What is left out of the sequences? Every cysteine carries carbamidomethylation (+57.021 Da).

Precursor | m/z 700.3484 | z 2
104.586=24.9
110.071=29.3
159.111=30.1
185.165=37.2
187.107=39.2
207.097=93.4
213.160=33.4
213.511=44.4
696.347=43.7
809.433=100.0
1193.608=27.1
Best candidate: SVLVHCLPEGTTS (confidence 90%)
Chemical formula: C59H98N16O21S; Theoretical neutral mass: 1398.6813 Da; Mass error: +0.7 ppm; Intensity explained: 86%; Bond coverage: 4 of 12; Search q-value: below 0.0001
Fragment annotation: 110.071 imm(H); 159.111 a2; 185.165 internal VL-CO; 187.107 b2; 207.097 y2; 213.160 internal VL; 696.347 b6; 809.433 b7; 1193.608 b11

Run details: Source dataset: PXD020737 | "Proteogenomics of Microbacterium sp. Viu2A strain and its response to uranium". Origin (species): Microbacterium sp. The sample: strain: Viu2A. Protease: trypsin. Note that the instrument was Q Exactive HF.